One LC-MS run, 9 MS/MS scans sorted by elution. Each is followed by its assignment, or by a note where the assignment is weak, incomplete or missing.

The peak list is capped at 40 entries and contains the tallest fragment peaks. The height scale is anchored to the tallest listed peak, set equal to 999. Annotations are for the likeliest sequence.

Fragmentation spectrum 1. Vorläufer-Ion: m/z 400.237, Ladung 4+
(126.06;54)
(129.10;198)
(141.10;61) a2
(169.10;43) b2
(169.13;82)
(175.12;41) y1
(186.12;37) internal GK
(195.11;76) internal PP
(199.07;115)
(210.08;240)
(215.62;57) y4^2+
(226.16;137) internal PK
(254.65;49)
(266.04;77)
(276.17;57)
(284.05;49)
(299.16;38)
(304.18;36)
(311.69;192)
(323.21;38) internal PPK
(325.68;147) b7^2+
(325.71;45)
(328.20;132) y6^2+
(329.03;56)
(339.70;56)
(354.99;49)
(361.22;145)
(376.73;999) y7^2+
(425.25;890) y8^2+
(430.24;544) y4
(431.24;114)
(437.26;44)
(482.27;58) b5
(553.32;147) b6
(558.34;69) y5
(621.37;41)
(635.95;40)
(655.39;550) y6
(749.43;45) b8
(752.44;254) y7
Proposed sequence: APGKQAPVPPPKPASR
Match probability: 99%

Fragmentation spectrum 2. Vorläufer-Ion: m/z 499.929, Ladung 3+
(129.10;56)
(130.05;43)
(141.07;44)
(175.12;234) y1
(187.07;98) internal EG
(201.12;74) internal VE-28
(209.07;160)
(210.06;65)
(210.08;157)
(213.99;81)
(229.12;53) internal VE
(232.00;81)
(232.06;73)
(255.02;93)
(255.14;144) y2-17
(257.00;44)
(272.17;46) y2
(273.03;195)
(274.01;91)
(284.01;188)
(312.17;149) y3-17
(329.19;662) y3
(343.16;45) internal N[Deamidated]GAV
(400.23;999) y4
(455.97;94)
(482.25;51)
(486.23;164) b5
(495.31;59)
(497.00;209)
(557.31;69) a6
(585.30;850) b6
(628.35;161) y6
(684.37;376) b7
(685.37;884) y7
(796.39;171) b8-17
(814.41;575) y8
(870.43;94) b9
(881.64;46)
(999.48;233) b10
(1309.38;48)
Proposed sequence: KNN[Deamidated]GAVVEGEVAGPR
Match probability: 75%
Alternatives: KN[Deamidated]NGAVVEGEVAGPR 20%
These differ only in where the modification sits.

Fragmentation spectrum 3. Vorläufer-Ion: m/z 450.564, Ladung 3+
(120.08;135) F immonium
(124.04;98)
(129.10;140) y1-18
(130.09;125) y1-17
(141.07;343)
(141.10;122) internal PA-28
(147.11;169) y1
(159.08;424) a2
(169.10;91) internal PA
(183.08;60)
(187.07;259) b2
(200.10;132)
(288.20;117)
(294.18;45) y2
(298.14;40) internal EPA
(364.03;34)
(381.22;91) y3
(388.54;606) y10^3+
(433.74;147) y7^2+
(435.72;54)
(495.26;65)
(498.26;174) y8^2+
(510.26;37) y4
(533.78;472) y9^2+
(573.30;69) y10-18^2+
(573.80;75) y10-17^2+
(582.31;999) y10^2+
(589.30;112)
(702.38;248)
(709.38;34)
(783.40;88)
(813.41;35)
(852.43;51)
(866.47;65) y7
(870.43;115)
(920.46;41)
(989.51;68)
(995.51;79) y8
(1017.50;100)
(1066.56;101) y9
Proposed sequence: GEPAETRVESFK
Match probability: 99%

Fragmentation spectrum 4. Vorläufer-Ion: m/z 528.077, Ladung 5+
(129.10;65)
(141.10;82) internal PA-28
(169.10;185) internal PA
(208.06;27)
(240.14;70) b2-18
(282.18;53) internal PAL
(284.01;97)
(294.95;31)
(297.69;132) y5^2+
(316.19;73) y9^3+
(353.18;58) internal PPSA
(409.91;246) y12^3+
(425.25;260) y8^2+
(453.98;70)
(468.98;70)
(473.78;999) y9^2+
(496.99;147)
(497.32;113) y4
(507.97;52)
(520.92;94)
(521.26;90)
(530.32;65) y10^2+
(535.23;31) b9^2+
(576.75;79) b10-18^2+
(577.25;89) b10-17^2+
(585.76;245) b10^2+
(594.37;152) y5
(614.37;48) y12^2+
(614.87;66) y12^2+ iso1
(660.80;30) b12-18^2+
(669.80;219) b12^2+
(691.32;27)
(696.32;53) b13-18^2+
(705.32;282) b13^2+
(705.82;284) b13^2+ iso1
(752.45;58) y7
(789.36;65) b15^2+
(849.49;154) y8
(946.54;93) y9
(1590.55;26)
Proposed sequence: KENTENHSETPAAPALPPSAPPKPR
Match probability: 90%

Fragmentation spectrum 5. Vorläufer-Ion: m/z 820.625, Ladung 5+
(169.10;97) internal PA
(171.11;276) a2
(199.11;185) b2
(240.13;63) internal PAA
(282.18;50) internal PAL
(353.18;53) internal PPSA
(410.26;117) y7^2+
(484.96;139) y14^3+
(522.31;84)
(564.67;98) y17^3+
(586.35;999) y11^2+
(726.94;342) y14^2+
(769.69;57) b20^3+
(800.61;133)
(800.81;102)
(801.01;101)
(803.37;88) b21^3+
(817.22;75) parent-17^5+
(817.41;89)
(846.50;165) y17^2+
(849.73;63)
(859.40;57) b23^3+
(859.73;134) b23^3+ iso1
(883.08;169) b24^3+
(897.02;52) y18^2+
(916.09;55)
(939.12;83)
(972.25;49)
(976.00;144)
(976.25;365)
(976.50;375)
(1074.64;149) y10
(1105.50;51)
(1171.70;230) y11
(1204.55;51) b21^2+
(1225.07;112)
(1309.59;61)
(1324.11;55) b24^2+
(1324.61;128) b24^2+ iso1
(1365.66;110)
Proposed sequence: TPPLEEQAEDKKENTENHSETPAAPALPPSAPPKPRPK
Match probability: 60%
Alternatives: other 40%

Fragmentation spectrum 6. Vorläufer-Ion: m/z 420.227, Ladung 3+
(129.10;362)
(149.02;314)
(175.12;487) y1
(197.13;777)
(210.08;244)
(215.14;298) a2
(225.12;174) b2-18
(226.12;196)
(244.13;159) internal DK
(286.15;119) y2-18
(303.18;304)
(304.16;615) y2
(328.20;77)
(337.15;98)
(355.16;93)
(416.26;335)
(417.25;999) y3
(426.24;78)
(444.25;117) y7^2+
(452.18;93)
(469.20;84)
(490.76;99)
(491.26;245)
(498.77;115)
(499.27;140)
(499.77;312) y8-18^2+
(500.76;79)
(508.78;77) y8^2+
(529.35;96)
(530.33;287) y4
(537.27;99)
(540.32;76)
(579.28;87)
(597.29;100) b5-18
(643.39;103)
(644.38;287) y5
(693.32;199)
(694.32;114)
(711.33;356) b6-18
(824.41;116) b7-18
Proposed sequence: ELEDKNILQ[Deamidated]R
Match probability: 98%

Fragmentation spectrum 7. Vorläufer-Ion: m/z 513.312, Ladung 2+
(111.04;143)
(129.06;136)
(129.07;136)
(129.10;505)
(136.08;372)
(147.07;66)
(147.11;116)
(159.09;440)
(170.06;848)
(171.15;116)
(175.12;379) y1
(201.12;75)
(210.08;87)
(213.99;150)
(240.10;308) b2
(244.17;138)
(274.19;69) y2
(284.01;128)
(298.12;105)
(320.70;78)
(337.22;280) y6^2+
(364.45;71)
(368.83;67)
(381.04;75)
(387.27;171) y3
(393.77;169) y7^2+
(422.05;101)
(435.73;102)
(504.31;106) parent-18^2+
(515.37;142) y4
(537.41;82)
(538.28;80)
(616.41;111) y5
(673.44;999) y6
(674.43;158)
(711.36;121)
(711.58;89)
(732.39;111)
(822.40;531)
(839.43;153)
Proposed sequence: [Gln->pyro-Glu]-QQIGTKLVR
Match probability: 99%

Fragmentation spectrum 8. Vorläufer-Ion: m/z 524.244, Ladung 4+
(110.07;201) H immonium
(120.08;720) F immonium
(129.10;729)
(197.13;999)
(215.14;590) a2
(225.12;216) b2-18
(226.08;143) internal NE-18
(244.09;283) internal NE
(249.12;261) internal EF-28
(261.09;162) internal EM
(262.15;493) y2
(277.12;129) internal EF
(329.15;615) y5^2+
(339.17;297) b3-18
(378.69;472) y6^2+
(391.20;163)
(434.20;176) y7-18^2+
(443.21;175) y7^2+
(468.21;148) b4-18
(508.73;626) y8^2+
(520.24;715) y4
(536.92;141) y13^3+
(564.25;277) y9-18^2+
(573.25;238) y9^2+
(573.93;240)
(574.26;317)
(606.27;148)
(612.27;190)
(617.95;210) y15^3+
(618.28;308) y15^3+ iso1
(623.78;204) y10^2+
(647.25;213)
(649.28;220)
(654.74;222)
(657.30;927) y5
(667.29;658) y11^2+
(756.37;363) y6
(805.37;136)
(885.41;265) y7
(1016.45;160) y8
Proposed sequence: ELNEFKSTEMEVHEESR
Match probability: 99%

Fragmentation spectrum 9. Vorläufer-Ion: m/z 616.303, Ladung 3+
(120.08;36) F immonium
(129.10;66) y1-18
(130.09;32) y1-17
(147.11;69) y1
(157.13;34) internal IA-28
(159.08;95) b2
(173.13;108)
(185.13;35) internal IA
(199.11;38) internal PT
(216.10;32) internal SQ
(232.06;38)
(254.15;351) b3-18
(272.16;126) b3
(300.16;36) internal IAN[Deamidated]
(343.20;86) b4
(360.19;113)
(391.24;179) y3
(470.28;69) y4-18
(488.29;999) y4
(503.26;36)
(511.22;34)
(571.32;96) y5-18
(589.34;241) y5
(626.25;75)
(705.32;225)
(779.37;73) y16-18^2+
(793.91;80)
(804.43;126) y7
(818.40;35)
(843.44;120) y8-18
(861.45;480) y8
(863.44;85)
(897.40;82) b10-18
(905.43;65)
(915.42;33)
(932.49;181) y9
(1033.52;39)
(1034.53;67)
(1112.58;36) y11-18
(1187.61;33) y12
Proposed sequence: ASIAN[Deamidated]SDGPTAGSQTPPFK
Match probability: 99%

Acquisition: The sample is from Homo sapiens. Digestion enzyme: trypsin. Which fragmentation method? HCD.